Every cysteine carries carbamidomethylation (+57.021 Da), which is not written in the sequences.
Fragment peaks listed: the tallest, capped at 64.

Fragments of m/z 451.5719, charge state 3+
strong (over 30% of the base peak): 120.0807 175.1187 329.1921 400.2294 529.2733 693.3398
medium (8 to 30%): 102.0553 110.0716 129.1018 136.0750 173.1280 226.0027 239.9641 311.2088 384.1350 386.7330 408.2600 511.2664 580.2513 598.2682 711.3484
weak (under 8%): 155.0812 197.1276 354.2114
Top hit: DMHITLIEAGPR (prob. 75%); alternatively DMHITIIEAGPR (prob. 25%)
Measured neutral mass: 1351.694 Da
Assigned peaks (best match): immonium E at 102.0553, immonium H at 110.0716, int GP at 155.0812, y1 at 175.1187, y3 at 329.1921, b3 at 384.1350, y4 at 400.2294, y5-18 at 511.2664, y5 at 529.2733, b5-18 at 580.2513, b5 at 598.2682, b6-18 at 693.3398, b6 at 711.3484

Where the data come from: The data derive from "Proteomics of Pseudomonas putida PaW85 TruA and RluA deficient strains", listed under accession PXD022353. The sample comes from Pseudomonas putida KT2440. The sample: strain: PaW85 (KT2440 isogenic); material: whole cells; genotype: wild type; medium: M9 glucose + casamino acids; time: mid-log phase. The protease here was trypsin. Instrument | LTQ Orbitrap XL.